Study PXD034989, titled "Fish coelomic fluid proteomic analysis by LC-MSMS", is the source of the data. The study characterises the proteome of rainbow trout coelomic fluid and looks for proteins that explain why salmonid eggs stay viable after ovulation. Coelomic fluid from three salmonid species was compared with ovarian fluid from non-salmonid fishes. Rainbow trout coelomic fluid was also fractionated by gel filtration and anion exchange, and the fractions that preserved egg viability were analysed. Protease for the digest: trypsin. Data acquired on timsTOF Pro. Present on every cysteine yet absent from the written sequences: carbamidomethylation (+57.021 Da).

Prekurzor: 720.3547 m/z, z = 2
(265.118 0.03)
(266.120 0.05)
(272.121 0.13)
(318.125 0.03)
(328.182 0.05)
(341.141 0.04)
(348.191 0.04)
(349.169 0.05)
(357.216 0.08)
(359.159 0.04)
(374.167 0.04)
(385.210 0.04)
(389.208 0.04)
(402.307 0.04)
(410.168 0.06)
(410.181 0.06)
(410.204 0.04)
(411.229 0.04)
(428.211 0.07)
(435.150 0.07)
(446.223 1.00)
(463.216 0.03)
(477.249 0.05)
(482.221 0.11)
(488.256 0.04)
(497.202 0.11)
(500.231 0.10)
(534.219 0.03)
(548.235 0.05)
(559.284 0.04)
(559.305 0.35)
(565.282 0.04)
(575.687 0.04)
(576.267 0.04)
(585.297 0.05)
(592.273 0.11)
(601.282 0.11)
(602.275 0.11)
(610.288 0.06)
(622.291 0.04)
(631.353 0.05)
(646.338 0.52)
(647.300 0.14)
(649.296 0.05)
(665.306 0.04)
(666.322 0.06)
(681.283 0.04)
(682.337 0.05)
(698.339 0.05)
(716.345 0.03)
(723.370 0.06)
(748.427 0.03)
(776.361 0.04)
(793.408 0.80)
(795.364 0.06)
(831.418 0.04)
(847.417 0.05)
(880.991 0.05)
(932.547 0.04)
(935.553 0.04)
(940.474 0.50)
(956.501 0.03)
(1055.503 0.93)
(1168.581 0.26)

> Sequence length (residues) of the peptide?
Peptide length = 13 residues.

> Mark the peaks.
349.169 [y3]; 446.223 [y4]; 559.305 [y5]; 646.338 [y6]; 793.408 [y7]; 940.474 [y8]; 1055.503 [y9]; 1168.581 [y10]; 272.121 [b3]; 385.210 [b4]; 500.231 [b5]; 647.300 [b6]; 428.211 [y4-H2O]; 482.221 [b5-H2O]; 776.361 [b7-H2O]; 328.182 [internal DVL]; 348.191 [internal FSL]; 410.168 [internal DFF]; 497.202 [internal DFFS]

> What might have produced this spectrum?
#1 GDVLDFFSLPDSK - 0.99

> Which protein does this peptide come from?
Pentraxin family member (P79899, Oncorhynchus mykiss), residues 101 to 113.